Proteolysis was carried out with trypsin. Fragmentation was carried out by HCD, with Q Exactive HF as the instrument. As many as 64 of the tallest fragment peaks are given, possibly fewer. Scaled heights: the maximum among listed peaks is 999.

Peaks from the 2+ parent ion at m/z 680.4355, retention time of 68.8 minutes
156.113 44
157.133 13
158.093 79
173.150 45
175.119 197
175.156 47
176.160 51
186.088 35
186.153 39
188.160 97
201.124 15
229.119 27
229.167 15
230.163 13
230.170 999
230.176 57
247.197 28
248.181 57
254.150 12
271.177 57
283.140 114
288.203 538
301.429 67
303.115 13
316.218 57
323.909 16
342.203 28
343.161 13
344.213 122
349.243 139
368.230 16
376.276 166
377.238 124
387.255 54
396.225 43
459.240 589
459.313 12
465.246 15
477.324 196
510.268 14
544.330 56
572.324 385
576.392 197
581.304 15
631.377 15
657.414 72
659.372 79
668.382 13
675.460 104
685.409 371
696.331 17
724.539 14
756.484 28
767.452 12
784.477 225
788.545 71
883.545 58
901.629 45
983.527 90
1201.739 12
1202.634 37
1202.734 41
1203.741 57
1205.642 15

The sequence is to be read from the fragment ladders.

The precursor at m/z 680.4355, charge 2+, has a neutral mass of 1358.856 Da.

Start at 19.018 (water plus a proton) and follow the y series from the C-terminus:
y1 376.276: +357.258 = K(+229.16)
y2 477.324: +101.048 = T
y3 576.392: +99.068 = V
y4 675.460: +99.068 = V
y5 788.545: +113.085 = L/I
y6 901.629: +113.084 = L/I
The gap from the last y ion to the whole peptide (MH+) is 458.23, which corresponds to a gap, perhaps D + N, after taking off the terminal +229.16

The b series is read from the N-terminus and starts from a proton (1.007):
b1 344.213: +343.206 = N with the terminal +229.16
b2 459.240: +115.027 = D
b3 572.324: +113.084 = L/I
b4 685.409: +113.085 = L/I
b5 784.477: +99.068 = V
b6 883.545: +99.068 = V
Delta mass, final b ion to full peptide (MH+ minus water): 458.31 = a gap, perhaps K(+229.16) + T

The assignment is [TMT6plex]-NDLLVVTK[TMT6plex], and calculation gives its mass as 1358.854 Da. The steps do not tell L from I, so the letters chosen there are not shown by the ladders.

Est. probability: 0.99
Annotated peaks: int(VT) 201.12; int(DL) 229.12; tag ion 230.17; a(1) 316.22; int(DLL) 342.20; b(1) 344.21; y(1) 376.28; b(2) 459.24; y(2)-H2O 459.31; y(2) 477.32; a(3) 544.33; b(3) 572.32; y(3) 576.39; a(4) 657.41; b(4)-NH3 668.38; y(4) 675.46; b(4) 685.41; a(5) 756.48; b(5)-NH3 767.45; b(5) 784.48; y(5) 788.55; b(6) 883.55; y(6) 901.63